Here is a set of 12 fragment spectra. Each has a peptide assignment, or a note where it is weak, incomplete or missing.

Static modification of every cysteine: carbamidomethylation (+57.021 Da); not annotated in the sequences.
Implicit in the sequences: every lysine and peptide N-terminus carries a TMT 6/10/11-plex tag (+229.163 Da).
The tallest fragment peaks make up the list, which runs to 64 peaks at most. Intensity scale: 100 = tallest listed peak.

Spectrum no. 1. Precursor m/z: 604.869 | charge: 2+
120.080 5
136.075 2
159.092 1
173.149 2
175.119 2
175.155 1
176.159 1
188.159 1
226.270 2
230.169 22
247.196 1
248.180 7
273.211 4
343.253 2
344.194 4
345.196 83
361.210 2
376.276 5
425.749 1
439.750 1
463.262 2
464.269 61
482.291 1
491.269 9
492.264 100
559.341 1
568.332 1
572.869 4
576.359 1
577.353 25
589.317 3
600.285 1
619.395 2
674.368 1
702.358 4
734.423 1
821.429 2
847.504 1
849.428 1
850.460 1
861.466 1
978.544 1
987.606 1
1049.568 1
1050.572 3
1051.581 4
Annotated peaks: none made
Interpretation: none found
Precursor neutral mass: 1207.723 Da

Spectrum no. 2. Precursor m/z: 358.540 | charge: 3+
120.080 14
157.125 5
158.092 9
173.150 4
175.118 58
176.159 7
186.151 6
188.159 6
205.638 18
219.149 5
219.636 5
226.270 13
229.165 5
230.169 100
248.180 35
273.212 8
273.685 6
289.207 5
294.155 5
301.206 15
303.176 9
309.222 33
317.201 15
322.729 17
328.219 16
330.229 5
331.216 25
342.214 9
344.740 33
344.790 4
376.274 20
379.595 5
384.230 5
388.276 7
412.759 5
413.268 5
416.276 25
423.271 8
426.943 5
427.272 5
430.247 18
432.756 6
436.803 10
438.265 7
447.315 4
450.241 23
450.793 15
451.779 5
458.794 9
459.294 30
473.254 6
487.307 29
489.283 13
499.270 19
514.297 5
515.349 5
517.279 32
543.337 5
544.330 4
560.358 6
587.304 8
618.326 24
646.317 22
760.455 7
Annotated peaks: 175.118 [y1+ +R] | 303.176 [y2+ +Q] | 450.241 [y3+ +F] | 587.304 [y4+ +H] | 294.155 [y4++] | 317.201 [b1+ +S] | 487.307 [b3+ +VA] | 158.092 [y1-NH3+] | 289.207 [a1+] | 388.276 [a2+] | 120.080 [Imm-F] | 230.169 [cleaved tag]
Interpretation: SVAHFQR [probable, 90%]
Backbone bonds with an ion: 5 of 6
Source protein: Anion exchange protein 2 (SLC4A2, P04920)
Protein's organism: Homo sapiens
Precursor neutral mass: 1072.598 Da

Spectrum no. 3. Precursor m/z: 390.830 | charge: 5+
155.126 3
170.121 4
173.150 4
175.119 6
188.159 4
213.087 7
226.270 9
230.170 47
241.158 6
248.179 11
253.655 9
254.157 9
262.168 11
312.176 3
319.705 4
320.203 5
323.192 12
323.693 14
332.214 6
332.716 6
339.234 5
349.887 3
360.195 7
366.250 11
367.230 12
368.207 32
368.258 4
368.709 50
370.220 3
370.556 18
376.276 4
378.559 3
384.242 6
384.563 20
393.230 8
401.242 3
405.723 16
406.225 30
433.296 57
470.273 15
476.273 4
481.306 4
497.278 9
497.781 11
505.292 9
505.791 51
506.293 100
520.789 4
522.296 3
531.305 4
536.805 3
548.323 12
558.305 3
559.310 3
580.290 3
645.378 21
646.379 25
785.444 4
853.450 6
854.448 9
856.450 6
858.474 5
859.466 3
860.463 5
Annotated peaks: none made
Interpretation: not identified
Precursor neutral mass: 1949.114 Da

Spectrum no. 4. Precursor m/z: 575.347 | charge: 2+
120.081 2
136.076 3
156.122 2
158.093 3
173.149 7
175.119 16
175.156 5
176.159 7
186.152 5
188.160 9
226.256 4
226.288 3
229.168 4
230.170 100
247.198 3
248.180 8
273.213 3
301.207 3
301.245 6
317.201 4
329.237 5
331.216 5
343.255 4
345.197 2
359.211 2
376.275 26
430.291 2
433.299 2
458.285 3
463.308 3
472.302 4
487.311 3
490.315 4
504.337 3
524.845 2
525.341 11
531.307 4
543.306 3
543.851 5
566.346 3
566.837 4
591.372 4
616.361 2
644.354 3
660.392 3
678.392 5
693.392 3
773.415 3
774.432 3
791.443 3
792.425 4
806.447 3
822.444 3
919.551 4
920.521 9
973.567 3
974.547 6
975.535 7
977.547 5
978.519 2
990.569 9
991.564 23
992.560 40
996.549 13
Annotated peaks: 376.275 [y1+ +K] | 433.299 [y2+ +G] | 490.315 [y3+ +G] | 591.372 [y4+ +T] | 678.392 [y5+ +S] | 343.255 [b1+ +L] | 472.302 [b2+ +E] | 774.432 [b6+] | 660.392 [y5-H2O+] | 566.346 [p-H2O++] | 566.837 [p-NH3++] | 230.170 [cleaved tag]
Interpretation: LESTGGK [likely, 80%]
Precursor neutral mass: 1148.679 Da

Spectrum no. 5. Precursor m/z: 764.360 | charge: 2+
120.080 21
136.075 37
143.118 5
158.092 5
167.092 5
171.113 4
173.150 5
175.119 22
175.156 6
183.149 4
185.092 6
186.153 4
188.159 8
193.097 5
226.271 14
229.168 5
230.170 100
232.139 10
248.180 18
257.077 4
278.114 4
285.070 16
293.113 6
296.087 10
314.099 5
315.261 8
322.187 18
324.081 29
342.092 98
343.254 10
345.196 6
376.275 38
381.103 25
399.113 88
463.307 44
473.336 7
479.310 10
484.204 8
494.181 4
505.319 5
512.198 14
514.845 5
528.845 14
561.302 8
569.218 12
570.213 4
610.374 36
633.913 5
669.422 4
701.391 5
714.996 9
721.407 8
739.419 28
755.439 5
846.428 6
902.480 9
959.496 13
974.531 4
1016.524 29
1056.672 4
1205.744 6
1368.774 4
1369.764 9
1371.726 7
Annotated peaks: none made
Interpretation: not identified
Precursor neutral mass: 1526.705 Da

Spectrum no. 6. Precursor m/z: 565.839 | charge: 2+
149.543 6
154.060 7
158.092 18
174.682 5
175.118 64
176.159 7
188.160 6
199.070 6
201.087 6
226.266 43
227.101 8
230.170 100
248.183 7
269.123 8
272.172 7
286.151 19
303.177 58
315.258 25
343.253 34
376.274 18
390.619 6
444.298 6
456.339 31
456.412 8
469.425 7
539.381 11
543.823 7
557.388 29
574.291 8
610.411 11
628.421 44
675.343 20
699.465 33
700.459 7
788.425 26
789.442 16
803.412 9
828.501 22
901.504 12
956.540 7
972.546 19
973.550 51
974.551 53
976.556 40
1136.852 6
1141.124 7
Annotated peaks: 175.118 [y1+ +R] | 303.177 [y2+ +Q] | 574.291 [y5+ +AAE] | 675.343 [y6+ +T] | 788.425 [y7+ +L] | 343.253 [b1+ +L] | 456.339 [b2+ +L] | 557.388 [b3+ +T] | 628.421 [b4+ +A] | 699.465 [b5+ +A] | 828.501 [b6+ +E] | 158.092 [y1-NH3+] | 286.151 [y2-NH3+] | 610.411 [b4-H2O+] | 315.258 [a1+] | 201.087 [internal AE] | 230.170 [cleaved tag]
Interpretation: LLTAAEQR [probable, 95%]
Backbone bonds with an ion: 7 of 7
Source protein: CCR4-NOT transcription complex subunit 11 (CNOT11, Q9UKZ1)
Protein's organism: Homo sapiens
Precursor neutral mass: 1129.663 Da

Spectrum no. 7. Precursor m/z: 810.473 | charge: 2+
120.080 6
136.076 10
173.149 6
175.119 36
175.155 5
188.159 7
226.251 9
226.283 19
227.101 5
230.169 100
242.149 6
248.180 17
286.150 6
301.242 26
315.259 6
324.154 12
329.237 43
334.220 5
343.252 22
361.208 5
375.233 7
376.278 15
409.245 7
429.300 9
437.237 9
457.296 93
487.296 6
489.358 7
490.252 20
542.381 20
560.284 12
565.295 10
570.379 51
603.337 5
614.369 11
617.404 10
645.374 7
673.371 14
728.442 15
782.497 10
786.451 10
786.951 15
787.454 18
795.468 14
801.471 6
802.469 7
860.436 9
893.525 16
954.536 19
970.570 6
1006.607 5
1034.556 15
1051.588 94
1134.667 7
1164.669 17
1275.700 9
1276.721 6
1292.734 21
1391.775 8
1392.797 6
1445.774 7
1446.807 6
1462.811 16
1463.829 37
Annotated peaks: none made
Interpretation: not identified
Precursor neutral mass: 1618.931 Da

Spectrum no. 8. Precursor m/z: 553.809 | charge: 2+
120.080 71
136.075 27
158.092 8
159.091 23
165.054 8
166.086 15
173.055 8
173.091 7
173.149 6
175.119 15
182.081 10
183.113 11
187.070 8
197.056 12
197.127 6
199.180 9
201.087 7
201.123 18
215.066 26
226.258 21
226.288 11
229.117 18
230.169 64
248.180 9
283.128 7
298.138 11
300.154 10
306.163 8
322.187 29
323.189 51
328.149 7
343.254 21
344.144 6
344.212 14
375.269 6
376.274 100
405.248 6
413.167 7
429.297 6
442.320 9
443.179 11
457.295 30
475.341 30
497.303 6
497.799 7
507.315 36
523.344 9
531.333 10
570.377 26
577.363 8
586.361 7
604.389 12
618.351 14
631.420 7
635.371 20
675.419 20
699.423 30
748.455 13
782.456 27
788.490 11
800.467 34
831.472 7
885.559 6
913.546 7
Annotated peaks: none made
Interpretation: not identified
Precursor neutral mass: 1105.603 Da

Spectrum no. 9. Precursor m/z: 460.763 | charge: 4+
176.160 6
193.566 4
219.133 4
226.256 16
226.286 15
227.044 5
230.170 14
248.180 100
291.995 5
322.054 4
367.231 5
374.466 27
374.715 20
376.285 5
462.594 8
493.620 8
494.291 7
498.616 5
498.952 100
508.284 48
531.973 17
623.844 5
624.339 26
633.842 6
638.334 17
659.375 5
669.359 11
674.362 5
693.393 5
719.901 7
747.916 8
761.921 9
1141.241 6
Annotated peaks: none made
Interpretation: unassigned
Precursor neutral mass: 1839.023 Da

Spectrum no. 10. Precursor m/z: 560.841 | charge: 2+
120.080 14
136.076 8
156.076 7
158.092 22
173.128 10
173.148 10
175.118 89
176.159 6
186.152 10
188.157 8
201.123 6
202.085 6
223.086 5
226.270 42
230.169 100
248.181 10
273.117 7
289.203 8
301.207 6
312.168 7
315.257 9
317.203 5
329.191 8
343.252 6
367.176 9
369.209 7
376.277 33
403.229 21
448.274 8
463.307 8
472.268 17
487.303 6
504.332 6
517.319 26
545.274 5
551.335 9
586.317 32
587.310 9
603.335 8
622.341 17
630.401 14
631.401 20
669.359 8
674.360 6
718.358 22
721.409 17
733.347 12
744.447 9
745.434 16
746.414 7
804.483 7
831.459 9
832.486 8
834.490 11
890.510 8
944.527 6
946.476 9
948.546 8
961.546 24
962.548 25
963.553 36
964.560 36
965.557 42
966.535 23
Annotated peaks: none made
Interpretation: none found
Precursor neutral mass: 1119.667 Da

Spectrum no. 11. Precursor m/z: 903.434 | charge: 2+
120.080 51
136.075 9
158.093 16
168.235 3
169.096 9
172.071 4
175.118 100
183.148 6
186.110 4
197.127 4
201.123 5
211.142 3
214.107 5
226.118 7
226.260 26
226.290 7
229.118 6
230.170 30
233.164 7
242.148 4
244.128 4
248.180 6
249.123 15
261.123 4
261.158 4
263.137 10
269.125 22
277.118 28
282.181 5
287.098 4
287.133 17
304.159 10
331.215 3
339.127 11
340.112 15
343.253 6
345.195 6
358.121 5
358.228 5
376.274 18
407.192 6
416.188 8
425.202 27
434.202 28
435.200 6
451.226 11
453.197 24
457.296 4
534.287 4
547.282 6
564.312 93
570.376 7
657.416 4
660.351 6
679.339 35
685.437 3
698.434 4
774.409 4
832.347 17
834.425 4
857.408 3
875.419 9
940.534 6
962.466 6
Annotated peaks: none made
Interpretation: unassigned
Precursor neutral mass: 1804.853 Da

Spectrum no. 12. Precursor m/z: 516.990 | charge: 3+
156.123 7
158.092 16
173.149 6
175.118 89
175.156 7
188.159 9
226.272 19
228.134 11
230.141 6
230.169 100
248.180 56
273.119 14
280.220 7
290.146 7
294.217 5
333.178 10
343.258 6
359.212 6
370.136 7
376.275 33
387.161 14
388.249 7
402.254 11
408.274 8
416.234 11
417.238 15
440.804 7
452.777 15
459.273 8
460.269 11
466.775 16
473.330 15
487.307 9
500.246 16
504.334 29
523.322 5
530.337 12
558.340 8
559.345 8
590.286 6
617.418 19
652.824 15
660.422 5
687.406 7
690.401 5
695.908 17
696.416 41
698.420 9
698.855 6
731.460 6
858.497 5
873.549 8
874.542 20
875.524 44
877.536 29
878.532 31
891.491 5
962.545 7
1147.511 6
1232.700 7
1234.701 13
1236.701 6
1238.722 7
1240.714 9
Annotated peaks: 376.275 [y1+ +K] | 504.334 [y2+ +Q] | 617.418 [y3+ +I] | 962.545 [y6+ +SEE] | 294.217 [b1++ +K] | 402.254 [b3++ +SE] | 466.775 [b4++ +E] | 523.322 [b5++ +I] | 487.307 [y2-NH3+] | 230.169 [cleaved tag]
Interpretation: KSEEIQK [likely, 65%]
Precursor neutral mass: 1547.948 Da

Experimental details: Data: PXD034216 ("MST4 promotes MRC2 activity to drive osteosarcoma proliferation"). In terms of species, the sample is from Homo sapiens. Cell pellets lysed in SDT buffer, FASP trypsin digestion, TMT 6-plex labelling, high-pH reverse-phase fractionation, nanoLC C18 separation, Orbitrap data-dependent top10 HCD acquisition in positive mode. Recorded for this sample: strain: SaOS-2; material: osteosarcoma cells; tmt mix: MST4 overexpression and empty vector control, three replicates each. Peptides were produced with trypsin as the protease. Peptides were fragmented with HCD and the spectra were recorded on Orbitrap Fusion.